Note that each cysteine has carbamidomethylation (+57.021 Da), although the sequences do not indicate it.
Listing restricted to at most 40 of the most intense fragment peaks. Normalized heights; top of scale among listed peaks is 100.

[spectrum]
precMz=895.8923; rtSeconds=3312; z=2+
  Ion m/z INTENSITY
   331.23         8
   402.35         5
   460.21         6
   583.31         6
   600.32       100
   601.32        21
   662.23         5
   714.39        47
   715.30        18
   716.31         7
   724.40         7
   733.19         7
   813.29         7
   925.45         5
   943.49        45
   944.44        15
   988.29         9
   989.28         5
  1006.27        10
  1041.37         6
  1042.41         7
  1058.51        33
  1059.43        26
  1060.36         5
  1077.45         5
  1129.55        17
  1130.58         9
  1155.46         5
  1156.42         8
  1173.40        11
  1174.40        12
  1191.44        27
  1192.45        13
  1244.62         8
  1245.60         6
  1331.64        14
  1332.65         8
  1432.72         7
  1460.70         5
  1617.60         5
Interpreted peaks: {"600.32": "y6", "714.39": "y7", "943.49": "y10", "1058.51": "y11", "1191.44": "b12", "601.32": "y6 isotope", "1129.55": "y12", "944.44": "y10 isotope", "1331.64": "y14", "1192.45": "b12 isotope", "1174.40": "b12-NH3", "1173.40": "b12-H2O", "1006.27": "b10", "988.29": "b10-H2O", "1130.58": "y12 isotope", "1332.65": "y14 isotope", "1244.62": "y13", "331.23": "y3", "1432.72": "y15", "733.19": "b7", "1041.37": "y11-NH3", "1245.60": "y13 isotope", "460.21": "b4", "583.31": "y6-NH3", "1460.70": "b15", "662.23": "b6", "402.35": "y4", "1077.45": "b11", "925.45": "y10-H2O"}
Sequence: NDETSDADGTANPTAGVR
Confidence: 99%
Mods: none
Formula: C69H111N23O33
Calculated mass: 1789.7715 Da
Precursor error: -0.8 ppm
Bonds covered: 11 of 17
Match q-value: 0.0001
Protein: TonB-dependent receptor (B9G79_11005, A0A1Z3N9C9)
Taxon: Bdellovibrio bacteriovorus
Measured neutral mass: 1789.770 Da

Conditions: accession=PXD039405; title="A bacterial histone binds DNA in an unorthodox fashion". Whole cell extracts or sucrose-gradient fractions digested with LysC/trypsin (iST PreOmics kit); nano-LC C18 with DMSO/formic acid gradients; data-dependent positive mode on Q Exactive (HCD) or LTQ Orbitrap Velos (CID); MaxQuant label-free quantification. Sample details: organism: Bdellovibrio bacteriovorus; material: cells; extract: sucrose gradient top fraction (soluble cytosolic proteins); method: LTQ Orbitrap Velos, CID, 120 min stepped gradient. Proteolytic enzyme: trypsin. Fragmentation method: CID. The fragment scans are low resolution (about ±0.5 m/z).